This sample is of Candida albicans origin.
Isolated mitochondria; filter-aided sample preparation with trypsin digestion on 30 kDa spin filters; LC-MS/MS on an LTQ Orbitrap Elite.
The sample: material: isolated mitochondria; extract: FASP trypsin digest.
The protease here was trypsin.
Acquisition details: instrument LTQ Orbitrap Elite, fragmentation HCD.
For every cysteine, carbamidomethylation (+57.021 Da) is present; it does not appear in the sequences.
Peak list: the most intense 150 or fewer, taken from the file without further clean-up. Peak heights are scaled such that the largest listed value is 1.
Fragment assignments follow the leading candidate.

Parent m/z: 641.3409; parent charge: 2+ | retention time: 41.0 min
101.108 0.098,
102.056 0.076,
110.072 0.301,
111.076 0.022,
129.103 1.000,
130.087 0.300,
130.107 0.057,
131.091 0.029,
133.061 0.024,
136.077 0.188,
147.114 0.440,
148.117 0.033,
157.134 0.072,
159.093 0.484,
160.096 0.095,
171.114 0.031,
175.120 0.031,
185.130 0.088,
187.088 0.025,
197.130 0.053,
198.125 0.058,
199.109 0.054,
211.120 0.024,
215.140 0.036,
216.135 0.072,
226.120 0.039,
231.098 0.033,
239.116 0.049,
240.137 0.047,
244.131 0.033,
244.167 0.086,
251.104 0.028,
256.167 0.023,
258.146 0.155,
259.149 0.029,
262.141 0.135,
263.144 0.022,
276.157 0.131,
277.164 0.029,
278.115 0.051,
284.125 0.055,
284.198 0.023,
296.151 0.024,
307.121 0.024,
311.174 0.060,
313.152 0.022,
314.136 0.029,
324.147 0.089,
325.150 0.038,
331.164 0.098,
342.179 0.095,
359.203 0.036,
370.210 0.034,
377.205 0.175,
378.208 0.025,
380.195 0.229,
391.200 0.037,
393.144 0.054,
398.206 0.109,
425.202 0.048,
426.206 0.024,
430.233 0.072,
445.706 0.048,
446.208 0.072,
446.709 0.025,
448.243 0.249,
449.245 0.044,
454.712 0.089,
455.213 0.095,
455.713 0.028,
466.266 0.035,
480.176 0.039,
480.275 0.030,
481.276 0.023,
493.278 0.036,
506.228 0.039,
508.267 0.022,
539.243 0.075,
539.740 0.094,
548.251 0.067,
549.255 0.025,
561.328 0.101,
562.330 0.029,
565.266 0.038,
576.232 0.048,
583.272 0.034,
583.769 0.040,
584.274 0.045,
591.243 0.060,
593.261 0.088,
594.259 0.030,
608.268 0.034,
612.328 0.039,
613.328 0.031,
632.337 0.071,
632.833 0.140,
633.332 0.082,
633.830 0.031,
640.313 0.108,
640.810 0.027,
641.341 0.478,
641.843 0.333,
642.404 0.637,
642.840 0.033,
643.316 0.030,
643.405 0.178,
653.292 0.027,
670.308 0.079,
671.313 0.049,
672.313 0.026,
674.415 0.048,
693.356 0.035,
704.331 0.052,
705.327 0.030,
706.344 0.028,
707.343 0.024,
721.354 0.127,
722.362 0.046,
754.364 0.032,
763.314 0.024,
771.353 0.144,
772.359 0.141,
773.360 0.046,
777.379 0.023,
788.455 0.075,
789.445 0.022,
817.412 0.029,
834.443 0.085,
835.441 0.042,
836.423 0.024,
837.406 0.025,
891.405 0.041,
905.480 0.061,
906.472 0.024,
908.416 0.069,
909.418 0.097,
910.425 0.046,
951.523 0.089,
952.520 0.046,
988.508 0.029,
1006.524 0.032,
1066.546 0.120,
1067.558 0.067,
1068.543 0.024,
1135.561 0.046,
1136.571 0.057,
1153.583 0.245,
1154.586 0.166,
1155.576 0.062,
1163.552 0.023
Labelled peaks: 147.114 y1, 276.157 y2, 377.205 y3, 448.243 y4, 561.328 y5, 674.415 y6, 788.455 y7, 951.523 y8, 1066.546 y9, 1153.583 y10, 216.135 b2, 331.164 b3, 608.268 b5, 721.354 b6, 834.443 b7, 905.480 b8, 1006.524 b9, 1135.561 b10, 129.103 y1-H2O, 130.087 y1-NH3, 258.146 y2-H2O, 430.233 y4-H2O, 198.125 b2-H2O, 199.109 b2-NH3, 313.152 b3-H2O, 314.136 b3-NH3, 591.243 b5-NH3, 704.331 b6-NH3, 817.412 b7-NH3, 988.508 b9-H2O, 101.108 a1, 632.337 parent-H2O(2+), 632.833 parent-NH3(2+), 641.341 parent(2+), 391.200 int. YNL, 393.144 int. DYN, 480.176 int. SDYN, 506.228 int. DYNL, 102.056 immonium E, 136.077 immonium Y, 130.107 y1-H2O iso1, 131.091 y1-NH3 iso1, 148.117 y1 iso1, 259.149 y2-H2O iso1, 277.164 y2 iso1, 378.208 y3 iso1, 449.245 y4 iso1, 562.330 y5 iso1, 633.332 parent-NH3(2+) iso1, 633.830 parent-NH3(2+) iso2, 641.843 parent(2+) iso1, 722.362 b6 iso1, 835.441 b7 iso1, 952.520 y8 iso1, 1067.558 y9 iso1, 1136.571 b10 iso1, 1154.586 y10 iso1
Suggested sequence: KSDYNLIATEK
Chance of being right: 99%
Modifications: none
Molecular formula: C56H92N14O20
Precursor mass error: +4.7 ppm
Share of listed intensity explained: 52%
Bonds covered: 10 of 10
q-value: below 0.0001
Source protein: Oxysterol-binding protein (OSH4, A0A1D8PHG1)
Location: 329-339
Taxon: Candida albicans
Observed mass: 1280.667 Da
Further peaks fit a co-eluting peptide: LAWHTSGTYDK (2+, m/z 639.81): 185.130 b2, 262.141 y2, 508.267 b4, 583.272 y5, 670.308 y6, 771.353 y7, 908.416 y8